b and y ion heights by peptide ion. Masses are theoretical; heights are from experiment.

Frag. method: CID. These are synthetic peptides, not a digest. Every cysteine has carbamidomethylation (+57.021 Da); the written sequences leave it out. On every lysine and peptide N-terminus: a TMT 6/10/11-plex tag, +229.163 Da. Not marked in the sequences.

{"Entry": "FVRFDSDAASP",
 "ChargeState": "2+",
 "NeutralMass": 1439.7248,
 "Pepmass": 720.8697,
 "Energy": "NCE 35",
 "mz": [377.239,447.755,476.307,491.271,548.785,584.303,619.822,632.408,663.338,894.503,1064.501,1096.562,1167.600,1238.637,1325.669],
 "intensity": [1.0,25.0,1.0,2.0,62.0,13.0,38.0,1.0,100.0,5.0,1.0,2.0,3.0,10.0,6.0],
 "ion": ["b1","b5++","b2","b6++","b7++","b8++","b9++","b3","b10++","b5","y10","b7","b8","b9","b10"]}

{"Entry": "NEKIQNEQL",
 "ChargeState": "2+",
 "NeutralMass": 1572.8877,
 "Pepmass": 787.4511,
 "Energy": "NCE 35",
 "mz": [344.213,472.302,473.256,536.332,593.353,657.875,721.904,830.514,943.598,1071.656,1101.646,1185.699,1230.689,1314.742],
 "intensity": [2.0,5.0,7.0,14.0,24.0,60.0,100.0,7.0,9.0,6.0,7.0,3.0,2.0,3.0],
 "ion": ["b1","b4++","b2","b5++","b6++","b7++","b8++","b3","b4","b5","y7","b6","y8","b7"]}